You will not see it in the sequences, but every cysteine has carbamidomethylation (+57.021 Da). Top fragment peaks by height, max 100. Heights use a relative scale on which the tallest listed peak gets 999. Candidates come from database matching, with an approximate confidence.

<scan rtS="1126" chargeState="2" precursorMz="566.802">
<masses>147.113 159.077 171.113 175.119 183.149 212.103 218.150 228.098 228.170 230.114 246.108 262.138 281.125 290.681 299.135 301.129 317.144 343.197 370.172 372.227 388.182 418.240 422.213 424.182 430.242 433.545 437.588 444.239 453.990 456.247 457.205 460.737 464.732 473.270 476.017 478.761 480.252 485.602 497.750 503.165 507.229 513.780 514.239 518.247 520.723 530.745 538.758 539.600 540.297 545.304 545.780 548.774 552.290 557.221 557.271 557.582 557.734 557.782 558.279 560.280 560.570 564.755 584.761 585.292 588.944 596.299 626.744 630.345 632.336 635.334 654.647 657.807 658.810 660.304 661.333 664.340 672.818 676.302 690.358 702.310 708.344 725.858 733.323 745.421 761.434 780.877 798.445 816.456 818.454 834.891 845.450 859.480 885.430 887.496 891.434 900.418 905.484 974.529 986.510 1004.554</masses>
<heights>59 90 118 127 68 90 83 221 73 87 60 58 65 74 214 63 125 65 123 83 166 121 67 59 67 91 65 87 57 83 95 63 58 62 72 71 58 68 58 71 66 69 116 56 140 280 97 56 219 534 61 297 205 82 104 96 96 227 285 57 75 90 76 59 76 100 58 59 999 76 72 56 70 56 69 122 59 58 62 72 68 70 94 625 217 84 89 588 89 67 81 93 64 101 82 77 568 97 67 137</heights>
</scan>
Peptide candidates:
* ASSAALSPSVSR, probability 0.99
Modified residues: none | Calculated mass: 1131.5884 Da | Bond coverage: 7 of 11 | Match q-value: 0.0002 | Protein: Cleavage and polyadenylation specificity factor subunit 2 (TGME49_219440, S8FZG0) | Neutral mass: 1131.589 Da
Peak identities: {"b2": 159.08, "y1": 175.12, "internal SAA-H2O": 212.10, "b3-H2O": 228.10, "internal SAA": 230.11, "b3": 246.11, "b4-H2O": 299.14, "b4": 317.14, "internal SAAL": 343.20, "b5-H2O": 370.17, "b5": 388.18, "y4-H2O": 430.24, "y10-H2O++": 478.76, "y5": 545.30, "y6": 632.34, "y7": 745.42, "y8-H2O": 798.45, "y8": 816.46, "y9": 887.50, "y10": 974.53}

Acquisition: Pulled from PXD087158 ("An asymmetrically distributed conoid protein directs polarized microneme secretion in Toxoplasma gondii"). The sample material stems from Toxoplasma gondii ME49. Experimental condition: extract: streptavidin enrichment of biotinylated proteins, in-gel tryptic digest. Protein cleavage by trypsin.